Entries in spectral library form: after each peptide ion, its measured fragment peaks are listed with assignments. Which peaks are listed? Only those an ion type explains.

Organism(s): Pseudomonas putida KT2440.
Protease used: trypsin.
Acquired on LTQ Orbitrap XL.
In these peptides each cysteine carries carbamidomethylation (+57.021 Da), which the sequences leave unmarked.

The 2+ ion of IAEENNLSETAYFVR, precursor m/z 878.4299
<pre>
(157.133 16) = a(2)
(175.119 10) = y(1)
(185.128 28) = b(2)
(201.086 5) = int(AE)
(274.188 4) = y(2)
(314.171 6) = b(3)
(421.255 19) = y(3)
(584.315 15) = y(4)
(654.273 6) = b(6)-NH3
(655.358 11) = y(5)
(671.301 4) = b(6)
(756.404 25) = y(6)
(885.441 17) = y(7)
(972.478 100) = y(8)
(1085.564 31) = y(9)
(1199.598 23) = y(10)
(1313.652 22) = y(11)
(1442.684 10) = y(12)
</pre>
Conf.: very strong, 99%